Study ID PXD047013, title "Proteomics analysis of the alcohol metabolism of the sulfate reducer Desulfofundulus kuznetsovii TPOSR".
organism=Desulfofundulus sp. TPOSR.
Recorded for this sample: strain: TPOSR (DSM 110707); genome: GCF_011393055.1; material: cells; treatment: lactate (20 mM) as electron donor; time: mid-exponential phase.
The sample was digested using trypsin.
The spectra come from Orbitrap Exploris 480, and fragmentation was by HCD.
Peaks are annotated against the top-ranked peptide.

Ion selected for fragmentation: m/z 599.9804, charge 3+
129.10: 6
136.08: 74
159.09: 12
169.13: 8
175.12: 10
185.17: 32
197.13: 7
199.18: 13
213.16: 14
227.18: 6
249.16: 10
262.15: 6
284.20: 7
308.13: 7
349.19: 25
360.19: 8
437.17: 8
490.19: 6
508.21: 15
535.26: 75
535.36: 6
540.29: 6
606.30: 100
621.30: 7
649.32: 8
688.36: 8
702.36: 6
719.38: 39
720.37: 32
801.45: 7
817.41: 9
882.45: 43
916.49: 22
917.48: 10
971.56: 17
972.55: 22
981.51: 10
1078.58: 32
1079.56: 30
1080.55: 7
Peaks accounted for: 606.30 is y5+; 535.26 is y4+; 136.08 is Imm-Y; 882.45 is y7+; 719.38 is y6+; 185.17 is a2+; 720.37 is b7+; 1078.58 is y9+; 349.19 is y3+; 916.49 is b9+; 213.16 is b2+; 159.09 is Imm-W; 175.12 is y1+; 981.51 is y8+; 817.41 is b8+; 649.32 is b6+; 169.13 is int. PV-CO; 360.19 is y6++; 437.17 is int. SGYE; 197.13 is int. PV; 308.13 is int. SGY; 702.36 is y6-NH3+; 262.15 is y2+
Proposed peptide: LVSGYEAPVYIAWSSR - 0.99
PTMs: none
Monoisotopic mass: 1796.9097 Da
Bonds covered: 11 of 15
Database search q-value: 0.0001
Residues whose order the peaks leave open: L1-V2, S3-E6
Apparently also in the isolation window: IIGLLEAAELR, charge 2, m/z 599.37; its peaks: 227.18 is b2+; 284.20 is b3+; 688.36 is y6+; 801.45 is y7+; 971.56 is y9+